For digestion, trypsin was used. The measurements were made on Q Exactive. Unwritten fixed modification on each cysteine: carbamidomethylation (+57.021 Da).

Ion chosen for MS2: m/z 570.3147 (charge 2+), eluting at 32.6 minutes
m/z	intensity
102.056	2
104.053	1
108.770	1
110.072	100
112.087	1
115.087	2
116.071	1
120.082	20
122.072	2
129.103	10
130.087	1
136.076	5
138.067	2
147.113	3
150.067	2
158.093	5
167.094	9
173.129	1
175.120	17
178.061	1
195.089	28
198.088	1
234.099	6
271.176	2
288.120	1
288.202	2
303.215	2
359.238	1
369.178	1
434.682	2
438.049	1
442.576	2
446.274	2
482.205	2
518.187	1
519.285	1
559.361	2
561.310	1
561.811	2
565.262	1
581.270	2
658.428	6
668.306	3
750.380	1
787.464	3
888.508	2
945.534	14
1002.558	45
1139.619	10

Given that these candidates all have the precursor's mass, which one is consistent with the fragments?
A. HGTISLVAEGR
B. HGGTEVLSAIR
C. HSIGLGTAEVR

It is B, HGGTEVLSAIR. b and y ions matched in the spectrum: 4 for A, 13 for B and 2 for C.

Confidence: 98%
Peaks accounted for: 102.056 imm. E; 110.072 imm. H; 112.087 imm. R-NH3; 158.093 y1-NH3+; 167.094 a2+; 175.120 y1+; 195.089 b2+; 234.099 b3-H2O+; 271.176 y2-NH3+; 288.120 GTE internal; 288.202 y2+; 359.238 y3+; 446.274 y4+; 482.205 b5+; 559.361 y5+; 561.310 prec-H2O++; 581.270 b6+; 658.428 y6+; 787.464 y7+; 888.508 y8+; 945.534 y9+; 1002.558 y10+; 1139.619 prec+